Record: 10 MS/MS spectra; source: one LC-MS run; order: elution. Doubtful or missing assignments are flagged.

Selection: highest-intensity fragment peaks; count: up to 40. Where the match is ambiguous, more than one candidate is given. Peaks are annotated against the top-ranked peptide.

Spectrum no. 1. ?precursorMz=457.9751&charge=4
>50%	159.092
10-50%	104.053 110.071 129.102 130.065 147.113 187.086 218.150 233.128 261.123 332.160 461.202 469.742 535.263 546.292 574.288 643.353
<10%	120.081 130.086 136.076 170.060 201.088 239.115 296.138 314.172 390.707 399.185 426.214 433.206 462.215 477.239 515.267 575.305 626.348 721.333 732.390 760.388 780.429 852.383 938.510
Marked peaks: 159.092 -> imm. W; 643.353 -> y6; 461.202 -> b4; 104.053 -> imm. M; 218.150 -> y2; 332.160 -> b3; 110.071 -> imm. H; 233.128 -> a2; 574.288 -> b5; 535.263 -> y10 2+; 469.742 -> y9 2+; 261.123 -> b2; 187.086 -> y4-NH3 2+; 546.292 -> y5; 147.113 -> y1; 129.102 -> y1-H2O; 136.076 -> imm. Y; 433.206 -> a4; 390.707 -> y7 2+; 130.086 -> y1-NH3; 201.088 -> internal AE; 314.172 -> internal AEL; 239.115 -> internal TH
Call: PYAELWMGTHPRGDAK, probability 0.99
Residues the ladder does not order: P1-Y2, G8-T9, R12-D14

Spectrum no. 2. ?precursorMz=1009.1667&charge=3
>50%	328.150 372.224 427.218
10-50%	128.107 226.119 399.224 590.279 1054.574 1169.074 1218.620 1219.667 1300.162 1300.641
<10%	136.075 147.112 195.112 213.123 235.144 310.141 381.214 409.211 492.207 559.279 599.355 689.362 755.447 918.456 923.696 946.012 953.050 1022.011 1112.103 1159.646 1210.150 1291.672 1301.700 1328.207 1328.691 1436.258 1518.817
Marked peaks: 328.150 -> b3; 427.218 -> b4; 372.224 -> y3; 590.279 -> b5; 1169.074 -> y22 2+; 399.224 -> a4; 1300.162 -> y24 2+; 128.107 -> a1; 1218.620 -> y23 2+; 226.119 -> internal PQ; 1054.574 -> y10-H2O; 689.362 -> b6; 310.141 -> b3-H2O; 409.211 -> b4-H2O; 755.447 -> y7; 147.112 -> y1; 599.355 -> y5; 492.207 -> internal YVND; 195.112 -> b2-H2O; 213.123 -> b2; 136.075 -> imm. Y
Call: [Acetyl]-LGDVYVNDAFGTAHRAHSSMVGVNLPQK, probability 0.90
Residues the ladder does not order: L1-G2, N7-V21, G22-V23, N24-L25, P26-Q27

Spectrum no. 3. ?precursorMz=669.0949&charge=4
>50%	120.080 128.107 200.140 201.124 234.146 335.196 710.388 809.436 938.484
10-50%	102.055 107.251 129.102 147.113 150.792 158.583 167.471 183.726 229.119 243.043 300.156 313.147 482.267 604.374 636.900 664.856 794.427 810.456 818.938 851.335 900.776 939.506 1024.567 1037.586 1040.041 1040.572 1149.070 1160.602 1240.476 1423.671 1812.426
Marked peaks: 128.107 -> a1; 120.080 -> imm. F; 938.484 -> y8; 809.436 -> y7; 234.146 -> y2; 335.196 -> y3; 129.102 -> y1-H2O; 147.113 -> y1; 482.267 -> y4; 102.055 -> imm. E
Call: [Acetyl]-IHAREIFDSRGNPTVEVDLFTSK, probability 0.90
Residues the ladder does not order: I1-V15, V17-L19

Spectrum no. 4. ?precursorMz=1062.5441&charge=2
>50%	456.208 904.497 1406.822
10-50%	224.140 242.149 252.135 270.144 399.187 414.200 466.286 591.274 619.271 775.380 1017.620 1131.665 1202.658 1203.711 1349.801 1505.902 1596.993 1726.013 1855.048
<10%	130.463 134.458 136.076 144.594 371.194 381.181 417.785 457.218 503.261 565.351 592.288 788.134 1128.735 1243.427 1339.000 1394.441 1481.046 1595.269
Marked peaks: 904.497 -> y7; 456.208 -> b4; 242.149 -> a2; 399.187 -> b3; 270.144 -> b2; 619.271 -> b5; 1202.658 -> y10; 591.274 -> a5; 252.135 -> b2-H2O; 371.194 -> a3; 136.076 -> imm. Y
Call: [Acetyl]-NLEGYVGFANLPNQVYRK, probability 0.90
Residues the ladder does not order: N1-L2, V6-F8, A9-L11, P12-K18

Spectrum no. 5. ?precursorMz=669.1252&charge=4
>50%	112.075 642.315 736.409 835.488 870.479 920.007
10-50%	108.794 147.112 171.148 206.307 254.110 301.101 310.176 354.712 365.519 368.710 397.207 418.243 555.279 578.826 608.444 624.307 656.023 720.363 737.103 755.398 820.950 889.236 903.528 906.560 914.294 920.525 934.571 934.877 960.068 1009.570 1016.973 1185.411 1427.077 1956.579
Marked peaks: 736.409 -> b6; 835.488 -> b7; 870.479 -> y16 2+; 642.315 -> y6; 112.075 -> a1; 920.007 -> y17 2+; 368.710 -> b6 2+; 820.950 -> y15 2+; 147.112 -> y1; 755.398 -> y7; 397.207 -> y3; 310.176 -> y2; 624.307 -> y6-H2O; 418.243 -> b7 2+; 254.110 -> b2; 555.279 -> y5
Call: [Acetyl]-PNIRNVVVVDGVRTPFLLSGTSYK, probability 0.90
Residues the ladder does not order: P1-N2, I3-V6, D10-L17, G20-T21

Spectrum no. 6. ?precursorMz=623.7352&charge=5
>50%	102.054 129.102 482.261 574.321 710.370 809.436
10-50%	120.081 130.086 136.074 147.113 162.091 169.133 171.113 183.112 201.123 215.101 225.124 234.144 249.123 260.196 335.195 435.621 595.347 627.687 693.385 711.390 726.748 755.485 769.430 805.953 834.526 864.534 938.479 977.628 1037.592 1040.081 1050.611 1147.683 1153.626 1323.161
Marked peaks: 710.370 -> y6; 482.261 -> y4; 129.102 -> y1-H2O; 102.054 -> a1; 809.436 -> y7; 938.479 -> y8; 120.081 -> imm. F; 147.113 -> y1; 595.347 -> y5; 335.195 -> y3; 234.144 -> y2; 201.123 -> internal TV; 693.385 -> b18 3+; 225.124 -> b2-H2O; 249.123 -> internal FT; 130.086 -> y1-NH3; 183.112 -> internal TV-H2O; 1153.626 -> b20 2+; 215.101 -> internal VD
Call: [Acetyl]-SILKIHAREIFDSRGNPTVEVDLFTSK, probability 0.90
Residues the ladder does not order: S1-T18

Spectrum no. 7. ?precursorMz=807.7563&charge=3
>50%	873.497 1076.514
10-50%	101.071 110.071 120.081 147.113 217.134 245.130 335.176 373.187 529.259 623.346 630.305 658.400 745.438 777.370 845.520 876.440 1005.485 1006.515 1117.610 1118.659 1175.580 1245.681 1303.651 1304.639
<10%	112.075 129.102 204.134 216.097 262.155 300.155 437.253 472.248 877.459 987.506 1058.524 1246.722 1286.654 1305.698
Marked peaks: 873.497 -> b7; 1076.514 -> y10; 373.187 -> internal QPF; 777.370 -> y7; 1005.485 -> y9; 1175.580 -> y11; 1117.610 -> b9; 101.071 -> imm. Q; 876.440 -> y8; 630.305 -> y6; 120.081 -> imm. F; 745.438 -> b6; 1303.651 -> y12; 1245.681 -> b10; 217.134 -> internal PF-CO; 110.071 -> imm. H; 658.400 -> b5; 147.113 -> y1; 245.130 -> internal PF; 623.346 -> b10 2+; 529.259 -> y5; 335.176 -> y3; 129.102 -> y1-H2O; 216.097 -> internal SQ; 437.253 -> b7 2+; 300.155 -> internal VAE; 204.134 -> y2; 1058.524 -> y10-H2O
Call: IQRFLSQPFQVAEVFTGHMGK with an M+1 precursor, probability 0.90
Residues the ladder does not order: I1-L5, P8-F9, G17-H18

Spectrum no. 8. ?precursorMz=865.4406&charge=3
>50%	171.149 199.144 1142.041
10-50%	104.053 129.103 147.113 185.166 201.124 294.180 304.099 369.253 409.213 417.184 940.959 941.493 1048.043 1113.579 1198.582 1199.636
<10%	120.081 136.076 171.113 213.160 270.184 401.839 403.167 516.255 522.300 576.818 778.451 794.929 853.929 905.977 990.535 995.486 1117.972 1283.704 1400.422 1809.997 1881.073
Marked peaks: 199.144 -> b2; 171.149 -> a2; 1142.041 -> y20 2+; 1198.582 -> y21 2+; 294.180 -> y2; 940.959 -> y16 2+; 417.184 -> internal IGMD; 369.253 -> b4; 104.053 -> imm. M; 185.166 -> internal VI-CO; 129.103 -> y1-H2O; 147.113 -> y1; 409.213 -> y3; 403.167 -> internal GMDV; 213.160 -> internal VI; 120.081 -> imm. F; 171.113 -> internal IG; 522.300 -> y4; 136.076 -> imm. Y
Call: VVIGMDVAASEFFRSGKYDLDFK, probability 0.90
Residues the ladder does not order: M5-V7, A8-D19

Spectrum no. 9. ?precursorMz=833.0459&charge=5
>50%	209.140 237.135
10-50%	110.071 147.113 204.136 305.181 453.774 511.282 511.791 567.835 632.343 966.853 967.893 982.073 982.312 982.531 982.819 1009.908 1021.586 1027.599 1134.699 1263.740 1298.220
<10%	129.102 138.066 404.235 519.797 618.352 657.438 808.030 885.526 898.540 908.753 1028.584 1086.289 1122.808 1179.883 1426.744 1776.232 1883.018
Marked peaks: 237.135 -> b2; 209.140 -> a2; 110.071 -> imm. H; 966.853 -> y25 3+; 632.343 -> b11 2+; 305.181 -> y3; 511.282 -> b9 2+; 204.136 -> y2; 567.835 -> b10 2+; 453.774 -> b8 2+; 511.791 -> y9 2+; 147.113 -> y1; 129.102 -> y1-H2O; 404.235 -> b7 2+
Call: HVPRAVFVDLEPTVIDEVRTGTYRQLFHPEQLITGK, probability 0.90
Residues the ladder does not order: H1-V2, P3-F7, P12-F27, H28-I33

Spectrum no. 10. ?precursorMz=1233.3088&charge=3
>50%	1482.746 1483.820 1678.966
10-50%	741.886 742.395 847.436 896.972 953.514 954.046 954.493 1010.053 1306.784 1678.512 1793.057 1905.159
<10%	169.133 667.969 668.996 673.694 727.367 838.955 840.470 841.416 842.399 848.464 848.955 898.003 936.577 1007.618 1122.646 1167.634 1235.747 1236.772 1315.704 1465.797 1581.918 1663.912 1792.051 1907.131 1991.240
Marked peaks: 1482.746 -> y15; 896.972 -> b17 2+; 953.514 -> b18 2+; 847.436 -> b16 2+; 954.493 -> y10; 1010.053 -> b19 2+; 741.886 -> y15 2+; 1167.634 -> y23 2+
Call: GVPLYRHIADLAGNSEVILPVPAFNVINGGSHAGNK with an M+1 precursor, probability 0.60

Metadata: The biological source of the sample is Homo sapiens. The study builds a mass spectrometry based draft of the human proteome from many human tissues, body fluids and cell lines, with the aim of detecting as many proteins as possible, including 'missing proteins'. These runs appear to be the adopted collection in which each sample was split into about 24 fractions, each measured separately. Digestion: trypsin. Precursors were fragmented using HCD.